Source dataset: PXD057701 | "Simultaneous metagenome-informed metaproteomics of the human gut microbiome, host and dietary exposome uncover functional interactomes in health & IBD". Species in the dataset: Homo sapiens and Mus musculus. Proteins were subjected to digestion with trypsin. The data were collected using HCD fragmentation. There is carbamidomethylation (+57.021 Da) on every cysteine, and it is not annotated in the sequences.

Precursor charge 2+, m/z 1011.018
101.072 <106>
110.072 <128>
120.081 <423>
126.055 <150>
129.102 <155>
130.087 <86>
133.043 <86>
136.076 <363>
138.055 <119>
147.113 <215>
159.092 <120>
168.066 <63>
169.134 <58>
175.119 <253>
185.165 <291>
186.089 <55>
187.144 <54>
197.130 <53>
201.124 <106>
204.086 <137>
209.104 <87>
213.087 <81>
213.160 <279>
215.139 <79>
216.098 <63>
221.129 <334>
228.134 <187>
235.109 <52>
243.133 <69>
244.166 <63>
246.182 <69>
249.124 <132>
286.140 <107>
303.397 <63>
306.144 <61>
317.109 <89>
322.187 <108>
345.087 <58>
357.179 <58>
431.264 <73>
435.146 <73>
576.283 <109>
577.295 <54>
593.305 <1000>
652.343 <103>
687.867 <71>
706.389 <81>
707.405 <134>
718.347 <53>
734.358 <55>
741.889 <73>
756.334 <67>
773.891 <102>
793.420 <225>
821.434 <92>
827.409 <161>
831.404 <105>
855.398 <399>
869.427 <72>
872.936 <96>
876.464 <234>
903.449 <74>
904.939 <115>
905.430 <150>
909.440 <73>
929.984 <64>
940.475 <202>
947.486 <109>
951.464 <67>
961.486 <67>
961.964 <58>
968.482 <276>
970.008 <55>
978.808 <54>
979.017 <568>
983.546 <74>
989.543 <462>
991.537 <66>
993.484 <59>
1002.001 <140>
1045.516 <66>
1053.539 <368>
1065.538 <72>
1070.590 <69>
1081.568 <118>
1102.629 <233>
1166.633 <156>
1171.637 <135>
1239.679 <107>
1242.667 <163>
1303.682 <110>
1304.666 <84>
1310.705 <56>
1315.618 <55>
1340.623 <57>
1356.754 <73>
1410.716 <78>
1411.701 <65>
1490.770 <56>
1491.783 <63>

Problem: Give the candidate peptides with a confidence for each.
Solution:
- VLFDGDAHILM[+15.9949]SIPSSFR 99%

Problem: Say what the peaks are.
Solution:
mz,ion
175.119,y1
322.187,y2
593.305,y5
706.389,y6
793.420,y7
1053.539,y9
1166.633,y10
1303.682,y11
652.343,y11++
687.867,y12++
773.891,y14++
831.404,y15++
904.939,y16++
961.486,y17++
213.160,b2
718.347,b7
855.398,b8
968.482,b9
1081.568,b10
1315.618,b12
576.283,y5-NH3
989.543,y9-CH4SO
1102.629,y10-CH4SO
1239.679,y11-CH4SO
741.889,y14-CH4SO++
872.936,y16-CH4SO++
1410.716,b13-H2O
185.165,a2
827.409,a8
979.017,parent-CH4SO++
1002.001,parent-H2O++
110.072,imm. H
120.081,imm. F